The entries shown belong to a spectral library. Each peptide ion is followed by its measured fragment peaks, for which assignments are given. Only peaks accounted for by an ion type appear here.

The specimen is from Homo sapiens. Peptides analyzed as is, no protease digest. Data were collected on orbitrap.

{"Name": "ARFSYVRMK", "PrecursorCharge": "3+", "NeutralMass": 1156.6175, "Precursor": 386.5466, "msms": [[84.08, 81, "immonium K-NH3"], [104.05, 20, "immonium M"], [120.08, 39, "immonium F"], [129.10, 92, "y(1)-H2O"], [130.09, 12, "y(1)-NH3"], [136.08, 81, "immonium Y"], [147.11, 12, "y(1)"], [211.12, 8, "b(2)-NH3"], [228.15, 10, "b(2)"], [434.25, 43, "y(3)"], [462.25, 38, "b(4)"], [515.31, 7, "y(4)-H2O"], [516.30, 11, "y(4)-NH3"], [533.32, 29, "y(4)"], [597.32, 9, "a(5)"], [625.31, 26, "b(5)"], [696.39, 10, "y(5)"], [880.48, 69, "b(7)"], [1157.62, 100, "parent"]]}
Match probability: 99%

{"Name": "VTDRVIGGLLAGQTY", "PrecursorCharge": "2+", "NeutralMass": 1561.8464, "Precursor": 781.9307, "msms": [[129.07, 6, "internal AG"], [136.08, 26, "immonium Y"], [173.13, 4, "a(2)"], [182.08, 22, "y(1)"], [185.13, 3, "internal LA"], [186.09, 10, "internal GQ"], [212.10, 6, "internal QT-H2O"], [230.11, 4, "internal QT"], [257.12, 10, "internal AGQ"], [265.12, 10, "y(2)-H2O"], [283.13, 58, "y(2)"], [287.13, 15, "internal GQT"], [341.22, 3, "internal IGGL"], [358.17, 10, "internal AGQT"], [370.21, 4, "internal LAGQ"], [393.18, 8, "y(3)-H2O"], [450.20, 14, "y(4)-H2O"], [472.25, 5, "b(4)"], [521.24, 11, "y(5)-H2O"], [539.25, 6, "y(5)"], [548.33, 4, "b(11)(2+)"], [571.32, 8, "b(5)"], [652.33, 6, "y(6)"], [656.41, 8, "a(6)"], [682.39, 3, "b(14)-H2O(2+)"], [684.40, 39, "b(6)"], [741.42, 14, "b(7)"], [773.42, 12, "parent-NH3(2+)"], [798.45, 12, "b(8)"], [911.53, 89, "b(9)"], [996.62, 18, "a(10)"], [1024.61, 100, "b(10)"], [1067.66, 21, "a(11)"], [1095.65, 99, "b(11)"], [1152.68, 41, "b(12)"], [1252.73, 13, "a(13)"], [1280.73, 46, "b(13)"], [1364.76, 8, "b(14)-NH3"], [1381.78, 9, "b(14)"]]}
Match probability: 99%

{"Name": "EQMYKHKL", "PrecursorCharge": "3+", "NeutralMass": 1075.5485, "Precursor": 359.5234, "msms": [[84.05, 100, "immonium E-H2O"], [84.08, 12, "immonium K-NH3"], [86.10, 59, "immonium L/I"], [102.06, 11, "a(1)"], [104.05, 31, "immonium M"], [110.07, 15, "immonium H"], [132.10, 11, "y(1)"], [136.08, 25, "immonium Y"], [240.10, 22, "b(2)-H2O"], [260.20, 14, "y(2)"], [397.26, 28, "y(3)"], [464.72, 18, "b(7)-NH3(2+)"], [473.23, 7, "b(7)(2+)"], [525.35, 11, "y(4)"], [688.41, 72, "y(5)"], [819.46, 56, "y(6)"], [930.49, 73, "y(7)-NH3"]]}
Match probability: 99%

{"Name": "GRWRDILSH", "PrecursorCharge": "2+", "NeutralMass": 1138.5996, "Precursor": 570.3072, "msms": [[86.10, 2, "immonium L/I"], [110.07, 3, "immonium H"], [156.08, 5, "y(1)"], [197.10, 1, "b(2)-NH3"], [243.11, 2, "y(2)"], [469.28, 3, "y(4)"], [561.30, 1, "parent-H2O(2+)"], [654.31, 1, "b(5)-NH3"], [671.34, 6, "b(5)"], [880.48, 3, "b(7)-NH3"], [897.50, 2, "b(7)"], [926.48, 1, "y(7)"], [967.51, 3, "b(8)-NH3"], [984.54, 4, "b(8)"], [1139.61, 100, "parent"]]}
Match probability: 99%

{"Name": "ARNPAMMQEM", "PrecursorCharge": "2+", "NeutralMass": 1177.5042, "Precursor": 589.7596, "msms": [[84.05, 10, "immonium E-H2O"], [101.07, 11, "immonium Q"], [102.06, 9, "immonium E"], [104.05, 46, "immonium M"], [150.06, 37, "y(1)"], [211.12, 3, "b(2)-NH3"], [228.15, 6, "b(2)"], [230.11, 4, "internal QE-CO"], [240.10, 4, "internal QE-H2O"], [258.11, 12, "internal QE"], [260.11, 15, "internal MQ"], [261.09, 40, "y(2)-H2O"], [263.09, 2, "internal MM"], [279.10, 4, "y(2)"], [342.19, 8, "b(3)"], [389.15, 18, "y(3)-H2O"], [391.15, 2, "internal MMQ"], [407.16, 5, "y(3)"], [482.28, 6, "a(5)"], [510.28, 31, "b(5)"], [521.17, 4, "y(4)-NH3"], [613.32, 19, "a(6)"], [641.32, 100, "b(6)"], [744.37, 20, "a(7)"], [772.36, 58, "b(7)"], [872.43, 26, "a(8)"], [900.42, 61, "b(8)"], [1001.47, 12, "a(9)"], [1029.46, 25, "b(9)"]]}
Match probability: 99%